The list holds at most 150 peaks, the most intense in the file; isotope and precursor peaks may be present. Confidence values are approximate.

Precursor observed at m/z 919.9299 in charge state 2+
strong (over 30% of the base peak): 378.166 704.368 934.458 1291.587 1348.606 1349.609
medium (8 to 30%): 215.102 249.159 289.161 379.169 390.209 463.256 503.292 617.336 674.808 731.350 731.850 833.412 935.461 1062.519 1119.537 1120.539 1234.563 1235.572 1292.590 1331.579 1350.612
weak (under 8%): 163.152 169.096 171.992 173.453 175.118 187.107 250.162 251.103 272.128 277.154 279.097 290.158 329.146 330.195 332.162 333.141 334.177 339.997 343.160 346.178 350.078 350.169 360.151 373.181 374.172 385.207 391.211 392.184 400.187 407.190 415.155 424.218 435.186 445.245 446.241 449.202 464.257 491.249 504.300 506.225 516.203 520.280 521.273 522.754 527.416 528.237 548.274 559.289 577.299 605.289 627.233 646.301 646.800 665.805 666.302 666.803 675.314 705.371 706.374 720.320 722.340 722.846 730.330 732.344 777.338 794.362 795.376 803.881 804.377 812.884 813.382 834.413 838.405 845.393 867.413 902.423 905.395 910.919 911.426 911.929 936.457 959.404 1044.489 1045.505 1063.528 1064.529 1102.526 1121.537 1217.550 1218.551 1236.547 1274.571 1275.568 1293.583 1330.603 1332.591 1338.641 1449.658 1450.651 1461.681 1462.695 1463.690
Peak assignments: 1348.606 y_13; 378.166 b_3; 1349.609 y_13 iso1; 1291.587 y_12; 704.368 y_6; 934.458 y_8; 1234.563 y_11; 390.209 y_3; 1119.537 y_10; 1350.612 y_13 iso2; 1292.590 y_12 iso1; 833.412 y_7; 249.159 int(YI-CO); 731.350 y_14++; 1235.572 y_11 iso1; 463.256 a_4; 1120.539 y_10 iso1; 379.169 b_3 iso1; 215.102 b_2; 935.461 y_8 iso1; 1331.579 y_13-NH3; 1062.519 y_9; 674.808 y_13++; 289.161 y_2; 731.850 y_14++ iso1; 503.292 y_4; 617.336 y_5; 491.249 b_4; 1330.603 y_13-H2O; 1461.681 y_14; 705.371 y_6 iso1; 812.884 y_15++; 449.202 int(DYIG); 675.314 y_13++ iso1; 277.154 int(YI); 175.118 y_1; 1462.695 y_14 iso1; 911.426 precursor-NH3++; 279.097 int(DY); 722.846 y_14-NH3++; 548.274 b_5; 1293.583 y_12 iso2; 646.301 y_12++; 391.211 y_3 iso1; 666.302 y_13-NH3++; 1063.528 y_9 iso1; 392.184 int(DYI); 834.413 y_7 iso1; 1332.591 y_13-NH3 iso1; 813.382 y_15++ iso1; 803.881 y_15-H2O++; 804.377 y_15-H2O++ iso1; 910.919 precursor-H2O++; 1217.550 y_11-NH3; 1274.571 y_12-NH3; 905.395 b_9; 722.340 y_14-H2O++; 666.803 y_13-NH3++ iso1; 251.103 int(DY-CO); 577.299 a_6; 187.107 a_2; 665.805 y_13-H2O++; 464.257 a_4 iso1; 1121.537 y_10 iso2; 1450.651 b_14 iso1; 936.457 y_8 iso2; 911.929 precursor-NH3++ iso1; 605.289 b_6; 1218.551 y_11-NH3 iso1; 520.280 a_5; 350.169 a_3; 1275.568 y_12-NH3 iso1; 1064.529 y_9 iso2; 343.160 int(IGGD); 646.800 y_12++ iso1; 1463.690 y_14 iso2; 777.338 b_8; 504.300 y_4 iso1; 706.374 y_6 iso2; 250.162 int(YI-CO) iso1; 1449.658 b_14; 720.320 b_7; 373.181 y_3-NH3; 334.177 int(YIG); 522.754 y_9-H2O++; 360.151 b_3-H2O
Interpretation: VDYIGGDGQTESNITNR
Probability correct: 99%
Alternatives: nothing close
Calculated monoisotopic mass: 1837.8442 Da; Explained intensity: 91%; Protein match: Sugar-binding protein (WMQ36_28055, A0ABV1DFM2); Protein positions: 108-124; Species: Enterocloster hominis

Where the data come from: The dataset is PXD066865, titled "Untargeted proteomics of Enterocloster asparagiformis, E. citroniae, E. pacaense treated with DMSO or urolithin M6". Experimental condition: material: cell lysate; treatment: vehicle (DMSO); time: 4 h. Proteins were cut into peptides with trypsin. Spectra were acquired on Orbitrap Fusion.